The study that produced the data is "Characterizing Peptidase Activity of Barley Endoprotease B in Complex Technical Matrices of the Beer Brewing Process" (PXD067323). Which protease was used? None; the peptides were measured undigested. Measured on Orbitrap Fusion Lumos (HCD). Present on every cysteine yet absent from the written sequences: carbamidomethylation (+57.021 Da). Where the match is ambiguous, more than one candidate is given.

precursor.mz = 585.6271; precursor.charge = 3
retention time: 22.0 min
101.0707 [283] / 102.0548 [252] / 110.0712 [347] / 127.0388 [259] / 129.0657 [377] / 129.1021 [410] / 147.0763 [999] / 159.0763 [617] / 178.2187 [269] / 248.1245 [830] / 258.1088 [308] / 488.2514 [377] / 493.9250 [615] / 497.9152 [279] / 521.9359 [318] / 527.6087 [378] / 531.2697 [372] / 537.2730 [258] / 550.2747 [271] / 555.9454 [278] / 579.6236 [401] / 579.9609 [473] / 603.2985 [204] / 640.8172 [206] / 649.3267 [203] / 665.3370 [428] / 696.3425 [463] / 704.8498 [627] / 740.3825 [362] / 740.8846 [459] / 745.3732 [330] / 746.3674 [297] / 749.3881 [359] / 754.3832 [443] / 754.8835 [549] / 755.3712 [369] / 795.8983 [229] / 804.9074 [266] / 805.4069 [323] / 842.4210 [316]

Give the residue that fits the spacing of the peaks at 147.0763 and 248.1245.
Peak-to-peak difference 101.0482; matches threonine (T), residue mass 101.0477.

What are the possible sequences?
  AGEAKAHTEEKAGQVTGA - 99%

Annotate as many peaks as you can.
147.0763 y2; 248.1245 y3; 704.8498 b14++; 159.0763 int. TG; 754.8835 b15++ 13C; 579.9609 precursor-H2O+++ 13C; 740.8846 y15-H2O++ 13C; 754.3832 b15++; 665.3370 b7; 579.6236 precursor-H2O+++; 129.0657 b2; 740.3825 y15-H2O++; 749.3881 y15++; 110.0712 Imm-H; 745.3732 b15-H2O++; 805.4069 b16++ 13C; 842.4210 y17++; 258.1088 b3; 101.0707 a2; 804.9074 b16++; 102.0548 Imm-E; 795.8983 b16-H2O++; 640.8172 b13++

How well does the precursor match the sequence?
Using the theoretical m/z of 585.6271, one obtains an error of 0.0 ppm.

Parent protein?
Uncharacterized protein (LOC123411867, A0A8I6WD63, Hordeum vulgare), residues 12 to 29 (not unique: other genes encoding it, 1).